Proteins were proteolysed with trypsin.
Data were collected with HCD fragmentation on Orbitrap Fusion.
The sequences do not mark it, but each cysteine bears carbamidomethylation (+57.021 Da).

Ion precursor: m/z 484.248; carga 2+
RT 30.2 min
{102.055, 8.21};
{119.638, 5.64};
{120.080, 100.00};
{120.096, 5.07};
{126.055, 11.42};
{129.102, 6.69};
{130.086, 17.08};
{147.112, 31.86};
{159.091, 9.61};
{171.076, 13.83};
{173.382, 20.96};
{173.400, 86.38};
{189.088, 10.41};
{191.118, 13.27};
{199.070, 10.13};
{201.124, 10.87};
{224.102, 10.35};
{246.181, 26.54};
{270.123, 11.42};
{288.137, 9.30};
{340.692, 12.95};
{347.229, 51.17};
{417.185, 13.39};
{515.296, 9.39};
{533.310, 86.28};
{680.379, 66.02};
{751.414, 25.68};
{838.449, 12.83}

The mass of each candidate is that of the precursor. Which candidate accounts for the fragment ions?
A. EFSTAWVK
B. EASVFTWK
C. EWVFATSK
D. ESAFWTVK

Best fit: D
Looking at matched b and y ions, we get 3 for A, 4 for B, 2 for C and 8 for D.

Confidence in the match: 99%
Explained peaks: y1 (147.11) | y2 (246.18) | y3 (347.23) | y4 (533.31) | y5 (680.38) | y5(2+) (340.69) | y6 (751.41) | y7 (838.45) | y1-H2O (129.10) | y1-NH3 (130.09) | y4-H2O (515.30) | b2-H2O (199.07) | a1 (102.06) | a2 (189.09) | int(TV) (201.12) | int(WT-H2O) (270.12) | int(WT) (288.14) | imm(F) (120.08) | imm(W) (159.09)